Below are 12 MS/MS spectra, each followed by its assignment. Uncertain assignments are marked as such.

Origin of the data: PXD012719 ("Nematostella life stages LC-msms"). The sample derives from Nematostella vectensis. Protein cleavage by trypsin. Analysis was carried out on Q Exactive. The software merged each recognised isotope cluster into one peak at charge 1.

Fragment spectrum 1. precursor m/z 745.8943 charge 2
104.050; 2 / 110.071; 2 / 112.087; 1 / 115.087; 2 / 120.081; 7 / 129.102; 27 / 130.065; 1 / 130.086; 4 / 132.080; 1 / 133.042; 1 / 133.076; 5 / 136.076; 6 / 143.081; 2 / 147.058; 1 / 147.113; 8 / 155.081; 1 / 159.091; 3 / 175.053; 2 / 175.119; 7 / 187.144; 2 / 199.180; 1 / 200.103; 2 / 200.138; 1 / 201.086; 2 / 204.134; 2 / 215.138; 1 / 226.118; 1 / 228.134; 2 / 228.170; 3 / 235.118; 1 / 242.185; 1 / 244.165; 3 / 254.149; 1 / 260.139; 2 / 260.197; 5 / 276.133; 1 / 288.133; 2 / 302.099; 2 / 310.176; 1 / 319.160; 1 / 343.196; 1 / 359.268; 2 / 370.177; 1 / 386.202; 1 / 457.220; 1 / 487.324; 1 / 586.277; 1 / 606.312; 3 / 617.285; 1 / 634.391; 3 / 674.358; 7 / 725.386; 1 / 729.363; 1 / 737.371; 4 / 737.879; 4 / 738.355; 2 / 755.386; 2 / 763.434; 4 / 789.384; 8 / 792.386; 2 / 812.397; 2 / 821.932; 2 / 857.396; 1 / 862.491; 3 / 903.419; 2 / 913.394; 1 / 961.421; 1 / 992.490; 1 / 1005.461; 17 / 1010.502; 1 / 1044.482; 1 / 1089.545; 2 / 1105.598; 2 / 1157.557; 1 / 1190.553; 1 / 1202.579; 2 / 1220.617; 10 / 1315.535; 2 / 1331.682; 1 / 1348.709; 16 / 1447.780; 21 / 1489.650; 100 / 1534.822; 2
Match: [+43.0058]-VKDDQVEFQVLK
Assignment confidence: fairly confident
Annotated peaks: 147.113: y1+, 260.197: y2+, 359.268: y3+, 487.324: y4+, 634.391: y5+, 763.434: y6+, 1105.598: y9+, 1220.617: y10+, 1348.709: y11+, 143.081: b1+, 386.202: b3+, 857.396: b7+, 129.102: y1-H2O+, 130.086: y1-NH3+, 242.185: y2-H2O+, 1331.682: y11-NH3+, 254.149: b2-NH3+, 115.087: a1+, 120.081: Imm-F

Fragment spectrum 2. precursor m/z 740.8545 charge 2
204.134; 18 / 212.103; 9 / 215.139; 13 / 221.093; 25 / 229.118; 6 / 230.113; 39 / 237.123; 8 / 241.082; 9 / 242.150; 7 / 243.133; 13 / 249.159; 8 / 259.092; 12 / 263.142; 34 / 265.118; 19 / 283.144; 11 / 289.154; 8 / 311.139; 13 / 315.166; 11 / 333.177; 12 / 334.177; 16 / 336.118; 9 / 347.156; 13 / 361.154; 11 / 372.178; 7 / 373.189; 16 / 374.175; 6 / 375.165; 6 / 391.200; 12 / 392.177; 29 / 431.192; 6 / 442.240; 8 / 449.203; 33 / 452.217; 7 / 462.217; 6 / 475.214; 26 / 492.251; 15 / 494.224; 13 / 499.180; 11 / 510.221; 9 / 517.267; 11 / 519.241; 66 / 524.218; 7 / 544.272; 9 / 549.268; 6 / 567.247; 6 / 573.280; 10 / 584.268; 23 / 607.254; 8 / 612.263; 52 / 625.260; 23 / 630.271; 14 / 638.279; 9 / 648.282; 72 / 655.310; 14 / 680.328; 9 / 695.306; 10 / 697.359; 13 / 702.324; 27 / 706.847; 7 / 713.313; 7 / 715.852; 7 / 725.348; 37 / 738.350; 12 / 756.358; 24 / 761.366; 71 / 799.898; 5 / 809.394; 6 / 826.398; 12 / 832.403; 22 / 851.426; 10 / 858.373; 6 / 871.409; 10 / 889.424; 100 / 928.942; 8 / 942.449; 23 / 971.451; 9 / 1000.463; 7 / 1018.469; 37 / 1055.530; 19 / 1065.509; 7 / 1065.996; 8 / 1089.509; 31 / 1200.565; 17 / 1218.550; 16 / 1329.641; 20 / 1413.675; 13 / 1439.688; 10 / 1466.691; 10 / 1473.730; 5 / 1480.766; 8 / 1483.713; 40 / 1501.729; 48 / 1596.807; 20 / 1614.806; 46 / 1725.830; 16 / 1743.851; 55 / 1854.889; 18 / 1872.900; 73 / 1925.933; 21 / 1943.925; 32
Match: GYIDYITYTQML
Assignment confidence: confident
Annotated peaks: 263.142: y2+, 391.200: y3+, 492.251: y4+, 655.310: y5+, 756.358: y6+, 221.093: b2+, 334.177: b3+, 449.203: b4+, 612.263: b5+, 725.348: b6+, 826.398: b7+, 373.189: y3-H2O+, 374.175: y3-NH3+, 638.279: y5-NH3+, 738.350: y6-H2O+, 851.426: y7-H2O+, 431.192: b4-H2O+, 971.451: b8-H2O+, 1200.565: b10-H2O+, 584.268: a5+, 697.359: a6+, 361.154: internal TQM, 494.224: internal TYTQ, 524.218: internal YTQM

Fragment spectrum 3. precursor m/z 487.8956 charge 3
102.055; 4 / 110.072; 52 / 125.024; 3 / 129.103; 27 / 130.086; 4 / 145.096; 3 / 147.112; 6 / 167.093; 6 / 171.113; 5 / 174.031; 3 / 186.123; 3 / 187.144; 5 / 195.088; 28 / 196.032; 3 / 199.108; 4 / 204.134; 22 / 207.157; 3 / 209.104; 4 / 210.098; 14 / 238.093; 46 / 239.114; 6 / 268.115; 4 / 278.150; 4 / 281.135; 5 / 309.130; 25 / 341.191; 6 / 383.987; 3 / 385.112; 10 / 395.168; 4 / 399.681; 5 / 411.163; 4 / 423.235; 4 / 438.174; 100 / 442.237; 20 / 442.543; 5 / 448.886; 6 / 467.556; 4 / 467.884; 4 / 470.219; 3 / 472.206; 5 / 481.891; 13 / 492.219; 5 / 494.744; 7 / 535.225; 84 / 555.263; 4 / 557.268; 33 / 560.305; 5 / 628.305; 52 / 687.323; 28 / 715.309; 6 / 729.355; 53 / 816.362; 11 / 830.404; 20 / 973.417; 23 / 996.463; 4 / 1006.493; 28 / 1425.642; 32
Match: [+43.0058]-GHAEPPTTADTHGK
Assignment confidence: fairly confident
Annotated peaks: 147.112: y1+, 204.134: y2+, 341.191: y3+, 442.237: y4+, 557.268: y5+, 628.305: y6+, 729.355: y7+, 830.404: y8+, 238.093: b2+, 309.130: b3+, 438.174: b4+, 535.225: b5+, 268.115: b5++, 129.103: y1-H2O+, 130.086: y1-NH3+, 186.123: y2-H2O+, 1006.493: y10-H2O+, 715.309: b7-H2O+, 816.362: b8-H2O+, 210.098: a2+, 281.135: a3+, 481.891: parent-H2O+++, 167.093: internal HG-CO, 171.113: internal PT-CO, 195.088: internal HG, 199.108: internal PT, 209.104: internal HA, 239.114: internal TH, 411.163: internal DTHG, 102.055: Imm-E, 110.072: Imm-H

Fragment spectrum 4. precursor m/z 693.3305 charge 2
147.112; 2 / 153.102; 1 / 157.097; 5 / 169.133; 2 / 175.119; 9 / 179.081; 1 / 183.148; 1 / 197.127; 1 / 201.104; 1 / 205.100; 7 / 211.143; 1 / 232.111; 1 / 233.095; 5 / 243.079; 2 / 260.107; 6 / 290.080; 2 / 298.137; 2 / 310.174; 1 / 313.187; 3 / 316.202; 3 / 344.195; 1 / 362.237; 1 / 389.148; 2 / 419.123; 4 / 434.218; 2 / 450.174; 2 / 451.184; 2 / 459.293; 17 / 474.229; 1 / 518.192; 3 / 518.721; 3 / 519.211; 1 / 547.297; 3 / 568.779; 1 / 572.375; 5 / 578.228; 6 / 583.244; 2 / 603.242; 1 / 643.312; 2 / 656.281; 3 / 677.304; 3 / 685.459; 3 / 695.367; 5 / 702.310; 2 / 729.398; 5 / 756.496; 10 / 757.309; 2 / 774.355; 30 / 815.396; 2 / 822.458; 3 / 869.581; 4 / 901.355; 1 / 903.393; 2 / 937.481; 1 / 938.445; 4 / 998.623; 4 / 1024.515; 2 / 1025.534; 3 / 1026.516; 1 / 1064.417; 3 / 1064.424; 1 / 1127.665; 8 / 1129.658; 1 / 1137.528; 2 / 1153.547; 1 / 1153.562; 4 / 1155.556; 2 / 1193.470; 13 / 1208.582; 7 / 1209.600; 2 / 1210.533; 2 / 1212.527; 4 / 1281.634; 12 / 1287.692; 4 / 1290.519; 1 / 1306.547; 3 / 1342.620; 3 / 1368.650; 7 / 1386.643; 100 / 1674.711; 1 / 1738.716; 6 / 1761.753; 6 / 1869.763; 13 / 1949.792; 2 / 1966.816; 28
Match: TMESDKFIC[+57.0215]VR
Assignment confidence: fairly confident
Annotated peaks: 175.119: y1+, 434.218: y3+, 547.297: y4+, 822.458: y6+, 937.481: y7+, 1024.515: y8+, 1153.562: y9+, 233.095: b2+, 568.779: y9-NH3++, 205.100: a2+

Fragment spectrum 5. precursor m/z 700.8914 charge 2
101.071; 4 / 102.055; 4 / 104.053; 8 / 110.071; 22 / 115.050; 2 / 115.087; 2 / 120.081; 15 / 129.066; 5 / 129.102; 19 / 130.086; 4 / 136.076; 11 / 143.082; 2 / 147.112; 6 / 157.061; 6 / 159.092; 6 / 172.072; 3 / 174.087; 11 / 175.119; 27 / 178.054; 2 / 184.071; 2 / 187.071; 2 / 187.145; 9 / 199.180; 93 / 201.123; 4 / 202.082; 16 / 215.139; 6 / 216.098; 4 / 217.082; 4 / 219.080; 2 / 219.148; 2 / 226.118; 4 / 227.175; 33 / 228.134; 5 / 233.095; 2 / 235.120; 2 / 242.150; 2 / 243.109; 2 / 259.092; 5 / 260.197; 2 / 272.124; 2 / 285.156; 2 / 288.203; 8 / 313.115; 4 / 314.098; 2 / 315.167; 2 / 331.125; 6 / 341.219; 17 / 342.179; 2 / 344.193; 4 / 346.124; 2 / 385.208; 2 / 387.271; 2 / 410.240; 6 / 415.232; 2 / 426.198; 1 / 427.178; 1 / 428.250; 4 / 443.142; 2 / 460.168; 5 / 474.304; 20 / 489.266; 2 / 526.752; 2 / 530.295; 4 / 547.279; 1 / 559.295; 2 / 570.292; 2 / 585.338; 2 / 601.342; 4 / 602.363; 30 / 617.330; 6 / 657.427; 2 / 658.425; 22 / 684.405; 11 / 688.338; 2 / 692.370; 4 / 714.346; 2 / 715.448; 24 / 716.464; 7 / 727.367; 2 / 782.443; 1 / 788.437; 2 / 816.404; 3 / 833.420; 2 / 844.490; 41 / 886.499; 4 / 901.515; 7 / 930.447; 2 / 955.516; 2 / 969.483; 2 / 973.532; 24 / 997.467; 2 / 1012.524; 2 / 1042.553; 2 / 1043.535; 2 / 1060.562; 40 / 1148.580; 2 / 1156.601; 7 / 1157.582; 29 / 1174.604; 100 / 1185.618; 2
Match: LINSEEIQSVIR
Assignment confidence: confident
Annotated peaks: 175.119: y1+, 288.203: y2+, 387.271: y3+, 474.304: y4+, 602.363: y5+, 715.448: y6+, 844.490: y7+, 973.532: y8+, 1060.562: y9+, 1174.604: y10+, 227.175: b2+, 341.219: b3+, 428.250: b4+, 585.338: y5-NH3+, 955.516: y8-H2O+, 1042.553: y9-H2O+, 1043.535: y9-NH3+, 1156.601: y10-H2O+, 1157.582: y10-NH3+, 410.240: b4-H2O+, 199.180: a2+, 174.087: internal NS-CO, 184.071: internal NS-H2O, 202.082: internal NS, 216.098: internal QS, 217.082: internal SE, 228.134: internal IN, 242.150: internal IQ, 259.092: internal EE, 313.115: internal NSE-H2O, 315.167: internal INS, 331.125: internal NSE, 346.124: internal SEE, 460.168: internal NSEE, 101.071: Imm-Q, 102.055: Imm-E

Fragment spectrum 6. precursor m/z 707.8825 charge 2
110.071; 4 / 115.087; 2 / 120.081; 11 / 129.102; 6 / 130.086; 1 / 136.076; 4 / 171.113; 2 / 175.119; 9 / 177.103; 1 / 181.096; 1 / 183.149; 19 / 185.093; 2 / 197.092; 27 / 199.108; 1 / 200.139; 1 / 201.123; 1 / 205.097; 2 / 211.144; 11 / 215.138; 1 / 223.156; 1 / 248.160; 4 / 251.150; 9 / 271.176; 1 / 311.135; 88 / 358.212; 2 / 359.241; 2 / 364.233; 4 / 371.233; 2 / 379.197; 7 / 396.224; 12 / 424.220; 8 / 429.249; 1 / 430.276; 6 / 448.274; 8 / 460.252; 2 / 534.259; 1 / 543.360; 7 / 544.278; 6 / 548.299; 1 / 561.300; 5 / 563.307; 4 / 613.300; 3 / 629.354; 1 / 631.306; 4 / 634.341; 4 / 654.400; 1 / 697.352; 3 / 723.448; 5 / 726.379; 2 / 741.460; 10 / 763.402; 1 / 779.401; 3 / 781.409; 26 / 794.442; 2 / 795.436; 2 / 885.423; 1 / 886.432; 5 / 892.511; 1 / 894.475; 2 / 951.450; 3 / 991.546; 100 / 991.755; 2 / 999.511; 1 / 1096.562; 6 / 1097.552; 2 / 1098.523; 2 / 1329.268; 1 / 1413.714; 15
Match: VN[-17.0265]NIPIFADSITK
Assignment confidence: leaning
Also possible: VNN[-17.0265]IPIFADSITK [doubtful]
The peaks do not settle the modification site.
Annotated peaks, assuming the first: 248.160: y2+, 448.274: y4+, 563.307: y5+, 634.341: y6+, 781.409: y7+, 991.546: y9+, 197.092: b2+, 311.135: b3+, 424.220: b4+, 129.102: y1-H2O+, 130.086: y1-NH3+, 396.224: a4+, 183.149: internal IP-CO, 201.123: internal SI, 211.144: internal IP, 215.138: internal IT, 358.212: internal PIF, 429.249: internal PIFA, 544.278: internal PIFAD, 631.306: internal PIFADS, 120.081: Imm-F

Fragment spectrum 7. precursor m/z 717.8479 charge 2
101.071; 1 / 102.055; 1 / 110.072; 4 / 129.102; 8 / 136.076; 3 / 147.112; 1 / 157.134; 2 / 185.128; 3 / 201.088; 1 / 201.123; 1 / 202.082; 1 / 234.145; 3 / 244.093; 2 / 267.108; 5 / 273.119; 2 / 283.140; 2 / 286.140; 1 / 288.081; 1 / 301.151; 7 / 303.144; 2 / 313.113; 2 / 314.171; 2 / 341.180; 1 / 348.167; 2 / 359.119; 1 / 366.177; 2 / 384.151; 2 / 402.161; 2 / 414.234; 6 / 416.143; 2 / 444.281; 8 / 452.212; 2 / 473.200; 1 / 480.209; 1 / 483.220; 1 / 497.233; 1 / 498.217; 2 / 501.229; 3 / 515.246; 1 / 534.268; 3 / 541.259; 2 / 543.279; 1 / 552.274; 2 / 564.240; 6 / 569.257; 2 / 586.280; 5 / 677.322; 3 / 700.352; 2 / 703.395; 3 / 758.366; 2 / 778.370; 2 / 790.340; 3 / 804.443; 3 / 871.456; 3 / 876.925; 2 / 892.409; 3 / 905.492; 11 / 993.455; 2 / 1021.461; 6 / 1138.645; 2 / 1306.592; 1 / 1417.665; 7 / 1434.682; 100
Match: YREDITNELN[-17.0265]GK
Assignment confidence: leaning
Annotated peaks: 147.112: y1+, 301.151: y3+, 414.234: y4+, 543.279: y5+, 758.366: y7+, 871.456: y8+, 564.240: b4+, 677.322: b5+, 778.370: b6+, 892.409: b7+, 1021.461: b8+, 129.102: y1-H2O+, 283.140: y3-H2O+, 303.144: b2-NH3+, 993.455: a8+, 1434.682: parent+, 102.055: Imm-E, 136.076: Imm-Y

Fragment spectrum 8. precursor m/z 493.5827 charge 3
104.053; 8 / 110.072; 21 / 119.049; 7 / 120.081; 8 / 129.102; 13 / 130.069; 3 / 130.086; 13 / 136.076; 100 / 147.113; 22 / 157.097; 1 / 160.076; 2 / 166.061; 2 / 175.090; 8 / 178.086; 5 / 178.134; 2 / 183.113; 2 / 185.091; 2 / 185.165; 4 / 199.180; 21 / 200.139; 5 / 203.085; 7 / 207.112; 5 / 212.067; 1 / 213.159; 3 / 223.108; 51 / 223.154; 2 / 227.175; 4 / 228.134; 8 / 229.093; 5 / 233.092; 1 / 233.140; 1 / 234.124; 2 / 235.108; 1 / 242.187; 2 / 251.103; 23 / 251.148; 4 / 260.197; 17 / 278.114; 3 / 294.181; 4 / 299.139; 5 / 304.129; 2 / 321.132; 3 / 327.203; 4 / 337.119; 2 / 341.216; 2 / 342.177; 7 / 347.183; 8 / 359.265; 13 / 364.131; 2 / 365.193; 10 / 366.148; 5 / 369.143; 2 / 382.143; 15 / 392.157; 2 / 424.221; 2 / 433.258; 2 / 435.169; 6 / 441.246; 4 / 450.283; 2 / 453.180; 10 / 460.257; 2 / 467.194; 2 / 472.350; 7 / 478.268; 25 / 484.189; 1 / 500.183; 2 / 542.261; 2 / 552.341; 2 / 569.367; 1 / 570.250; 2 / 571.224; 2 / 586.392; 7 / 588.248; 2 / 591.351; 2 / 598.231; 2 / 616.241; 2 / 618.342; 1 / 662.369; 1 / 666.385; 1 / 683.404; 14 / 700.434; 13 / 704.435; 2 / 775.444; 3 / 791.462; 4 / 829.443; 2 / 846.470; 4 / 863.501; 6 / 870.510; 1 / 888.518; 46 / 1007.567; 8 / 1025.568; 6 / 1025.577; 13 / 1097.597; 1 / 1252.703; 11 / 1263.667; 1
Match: SYMAYYNNLVLK
Assignment confidence: confident
Annotated peaks: 147.113: y1+, 260.197: y2+, 359.265: y3+, 472.350: y4+, 586.392: y5+, 700.434: y6+, 863.501: y7+, 1097.597: y9+, 251.103: b2+, 382.143: b3+, 453.180: b4+, 616.241: b5+, 129.102: y1-H2O+, 130.086: y1-NH3+, 242.187: y2-H2O+, 569.367: y5-NH3+, 683.404: y6-NH3+, 846.470: y7-NH3+, 233.092: b2-H2O+, 364.131: b3-H2O+, 435.169: b4-H2O+, 598.231: b5-H2O+, 223.108: a2+, 588.248: a5+, 175.090: internal MA-CO, 185.165: internal LV-CO, 200.139: internal NL-CO, 203.085: internal MA, 207.112: internal AY-CO, 213.159: internal LV, 228.134: internal NL, 229.093: internal NN, 235.108: internal AY, 278.114: internal YN, 327.203: internal NLV, 342.177: internal NNL, 366.148: internal YMA, 392.157: internal YNN, 441.246: internal NNLV, 104.053: Imm-M, 136.076: Imm-Y

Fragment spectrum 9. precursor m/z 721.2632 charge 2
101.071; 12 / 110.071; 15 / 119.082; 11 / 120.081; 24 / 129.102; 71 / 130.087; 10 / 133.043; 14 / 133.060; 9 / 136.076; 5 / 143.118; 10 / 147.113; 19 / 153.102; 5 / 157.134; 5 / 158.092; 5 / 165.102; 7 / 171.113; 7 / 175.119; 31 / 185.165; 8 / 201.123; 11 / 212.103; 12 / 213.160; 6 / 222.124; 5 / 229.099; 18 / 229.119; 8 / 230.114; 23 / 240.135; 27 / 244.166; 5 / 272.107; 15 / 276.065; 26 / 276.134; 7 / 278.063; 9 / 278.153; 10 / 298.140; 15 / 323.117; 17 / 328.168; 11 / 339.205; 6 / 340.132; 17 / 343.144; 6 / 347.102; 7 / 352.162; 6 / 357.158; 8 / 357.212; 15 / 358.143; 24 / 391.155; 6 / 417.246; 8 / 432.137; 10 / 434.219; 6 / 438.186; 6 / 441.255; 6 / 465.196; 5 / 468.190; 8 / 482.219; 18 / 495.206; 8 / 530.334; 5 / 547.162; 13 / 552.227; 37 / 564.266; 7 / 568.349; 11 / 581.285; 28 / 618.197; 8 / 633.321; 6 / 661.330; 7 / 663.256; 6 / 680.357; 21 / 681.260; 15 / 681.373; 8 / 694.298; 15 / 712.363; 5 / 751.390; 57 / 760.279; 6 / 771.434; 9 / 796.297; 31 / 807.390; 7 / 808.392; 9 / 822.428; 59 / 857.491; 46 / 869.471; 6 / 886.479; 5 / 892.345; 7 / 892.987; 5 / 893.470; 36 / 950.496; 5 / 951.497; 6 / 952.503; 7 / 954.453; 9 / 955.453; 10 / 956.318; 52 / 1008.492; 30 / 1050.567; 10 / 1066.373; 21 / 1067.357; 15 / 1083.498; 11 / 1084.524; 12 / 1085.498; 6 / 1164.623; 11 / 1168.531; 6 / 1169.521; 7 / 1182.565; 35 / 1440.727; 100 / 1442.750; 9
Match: C[+39.9949]LTQC[+57.0215]DEGGC[+57.0215]MK
Assignment confidence: leaning
Annotated peaks: 147.113: y1+, 278.153: y2+, 438.186: y3+, 495.206: y4+, 552.227: y5+, 796.297: y7+, 956.318: y8+, 358.143: b3+, 129.102: y1-H2O+, 130.087: y1-NH3+, 663.256: y6-H2O+, 1066.373: y9-H2O+, 1067.357: y9-NH3+, 340.132: b3-H2O+, 468.190: b4-H2O+, 229.099: a2+, 101.071: Imm-Q, 133.043: Imm-C(cam)

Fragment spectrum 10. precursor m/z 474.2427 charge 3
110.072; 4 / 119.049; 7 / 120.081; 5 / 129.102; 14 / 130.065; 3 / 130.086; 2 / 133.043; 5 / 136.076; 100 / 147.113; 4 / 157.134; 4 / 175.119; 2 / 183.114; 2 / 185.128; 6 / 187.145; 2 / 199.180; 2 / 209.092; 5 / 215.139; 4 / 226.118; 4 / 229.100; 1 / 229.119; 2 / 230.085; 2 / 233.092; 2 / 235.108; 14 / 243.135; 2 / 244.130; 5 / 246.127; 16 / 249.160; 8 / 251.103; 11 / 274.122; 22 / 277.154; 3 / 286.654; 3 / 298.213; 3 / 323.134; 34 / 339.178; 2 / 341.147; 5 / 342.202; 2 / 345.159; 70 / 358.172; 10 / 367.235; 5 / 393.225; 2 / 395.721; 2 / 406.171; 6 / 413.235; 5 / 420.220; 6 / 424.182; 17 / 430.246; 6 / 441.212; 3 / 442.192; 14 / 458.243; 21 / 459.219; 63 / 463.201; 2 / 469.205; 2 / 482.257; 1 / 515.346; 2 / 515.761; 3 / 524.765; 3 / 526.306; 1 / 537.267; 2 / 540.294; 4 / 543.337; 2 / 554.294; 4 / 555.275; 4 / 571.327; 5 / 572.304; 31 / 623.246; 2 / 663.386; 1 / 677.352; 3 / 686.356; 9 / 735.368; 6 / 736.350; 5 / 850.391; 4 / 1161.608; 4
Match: C[+57.0215]LALLDYLTNN[-17.0265]K
Assignment confidence: leaning
Also possible: C[+57.0215]LALLDYLTN[-17.0265]NK [doubtful]
The peaks do not settle the modification site.
Annotated peaks, assuming the first: 147.113: y1+, 244.130: y2+, 358.172: y3+, 459.219: y4+, 572.304: y5+, 286.654: y5++, 735.368: y6+, 850.391: y7+, 274.122: b2+, 345.159: b3+, 458.243: b4+, 571.327: b5+, 686.356: b6+, 129.102: y1-H2O+, 130.086: y1-NH3+, 226.118: y2-H2O+, 341.147: y3-NH3+, 441.212: y4-H2O+, 442.192: y4-NH3+, 554.294: y5-H2O+, 555.275: y5-NH3+, 133.043: a1+, 246.127: a2+, 430.246: a4+, 157.134: internal LA-CO, 185.128: internal LA, 187.145: internal LT-CO, 215.139: internal LT, 229.119: internal LD, 249.160: internal YL-CO, 277.154: internal YL, 298.213: internal LAL, 342.202: internal LLD, 136.076: Imm-Y

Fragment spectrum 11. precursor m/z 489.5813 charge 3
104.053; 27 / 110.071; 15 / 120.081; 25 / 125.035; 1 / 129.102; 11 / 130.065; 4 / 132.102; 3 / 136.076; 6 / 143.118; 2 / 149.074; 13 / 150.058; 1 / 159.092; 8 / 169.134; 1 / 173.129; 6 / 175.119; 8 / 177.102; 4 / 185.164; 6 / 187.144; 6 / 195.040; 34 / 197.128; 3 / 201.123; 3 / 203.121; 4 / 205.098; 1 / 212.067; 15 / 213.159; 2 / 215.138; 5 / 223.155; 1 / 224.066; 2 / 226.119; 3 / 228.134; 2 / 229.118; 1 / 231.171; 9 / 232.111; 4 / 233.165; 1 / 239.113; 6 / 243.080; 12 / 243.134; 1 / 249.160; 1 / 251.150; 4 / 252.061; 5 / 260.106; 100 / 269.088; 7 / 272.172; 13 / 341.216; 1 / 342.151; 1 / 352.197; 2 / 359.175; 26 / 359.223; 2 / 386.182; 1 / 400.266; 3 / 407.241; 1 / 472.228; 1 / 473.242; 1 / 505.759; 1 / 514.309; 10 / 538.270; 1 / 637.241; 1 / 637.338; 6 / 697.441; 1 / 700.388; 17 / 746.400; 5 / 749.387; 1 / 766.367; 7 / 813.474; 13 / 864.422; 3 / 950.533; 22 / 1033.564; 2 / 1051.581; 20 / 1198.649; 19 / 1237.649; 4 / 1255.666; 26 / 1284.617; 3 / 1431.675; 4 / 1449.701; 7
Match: N[-17.0265]NGFTHLWNKPR
Assignment confidence: tentative
Also possible: NN[-17.0265]GFTHLWNKPR [doubtful]
The peaks do not settle the modification site.
Annotated peaks, assuming the first: 175.119: y1+, 272.172: y2+, 400.266: y3+, 514.309: y4+, 700.388: y5+, 813.474: y6+, 407.241: y6++, 950.533: y7+, 1051.581: y8+, 1198.649: y9+, 1255.666: y10+, 212.067: b2+, 269.088: b3+, 1033.564: y8-H2O+, 1237.649: y10-H2O+, 195.040: b2-NH3+, 252.061: b3-NH3+, 637.241: b6-NH3+, 177.102: internal GF-CO, 205.098: internal GF, 223.155: internal HL-CO, 239.113: internal TH, 251.150: internal HL, 352.197: internal THL, 386.182: internal FTH, 110.071: Imm-H, 120.081: Imm-F, 159.092: Imm-W

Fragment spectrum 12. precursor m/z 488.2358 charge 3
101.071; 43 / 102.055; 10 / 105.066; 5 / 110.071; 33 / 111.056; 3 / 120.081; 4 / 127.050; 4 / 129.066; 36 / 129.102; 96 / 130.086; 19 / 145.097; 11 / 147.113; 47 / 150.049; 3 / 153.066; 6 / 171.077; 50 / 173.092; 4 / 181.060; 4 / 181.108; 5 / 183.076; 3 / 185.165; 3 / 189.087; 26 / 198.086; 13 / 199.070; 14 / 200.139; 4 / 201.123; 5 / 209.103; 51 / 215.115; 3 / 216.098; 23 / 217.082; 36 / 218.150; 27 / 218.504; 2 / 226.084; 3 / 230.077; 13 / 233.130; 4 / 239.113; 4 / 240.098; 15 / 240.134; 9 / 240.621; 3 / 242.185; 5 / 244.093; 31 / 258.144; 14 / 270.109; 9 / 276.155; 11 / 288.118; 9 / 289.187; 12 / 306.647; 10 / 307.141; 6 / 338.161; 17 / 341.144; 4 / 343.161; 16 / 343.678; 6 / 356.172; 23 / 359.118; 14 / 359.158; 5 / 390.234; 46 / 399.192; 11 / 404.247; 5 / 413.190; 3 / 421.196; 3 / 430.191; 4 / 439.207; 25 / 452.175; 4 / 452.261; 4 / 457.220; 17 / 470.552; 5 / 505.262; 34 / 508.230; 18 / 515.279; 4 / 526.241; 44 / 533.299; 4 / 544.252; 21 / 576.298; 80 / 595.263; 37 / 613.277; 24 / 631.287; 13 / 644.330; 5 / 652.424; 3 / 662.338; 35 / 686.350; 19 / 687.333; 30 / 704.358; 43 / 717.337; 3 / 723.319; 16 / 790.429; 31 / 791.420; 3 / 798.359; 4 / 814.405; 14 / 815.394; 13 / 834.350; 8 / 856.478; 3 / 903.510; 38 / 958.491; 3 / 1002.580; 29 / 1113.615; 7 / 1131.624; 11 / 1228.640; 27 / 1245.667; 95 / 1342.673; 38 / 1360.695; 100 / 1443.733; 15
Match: HAFTSSQQADTAAK
Assignment confidence: confident
Annotated peaks: 147.113: y1+, 218.150: y2+, 289.187: y3+, 145.097: y3++, 390.234: y4+, 505.262: y5+, 576.298: y6+, 704.358: y7+, 209.103: b2+, 356.172: b3+, 457.220: b4+, 544.252: b5+, 631.287: b6+, 129.102: y1-H2O+, 130.086: y1-NH3+, 200.139: y2-H2O+, 201.123: y2-NH3+, 686.350: y7-H2O+, 687.333: y7-NH3+, 343.678: y7-H2O++, 814.405: y8-H2O+, 815.394: y8-NH3+, 338.161: b3-H2O+, 439.207: b4-H2O+, 526.241: b5-H2O+, 613.277: b6-H2O+, 307.141: b6-H2O++, 181.108: a2+, 270.109: internal ADT-H2O, 288.118: internal ADT, 359.158: internal ADTA, 101.071: Imm-Q, 110.071: Imm-H, 120.081: Imm-F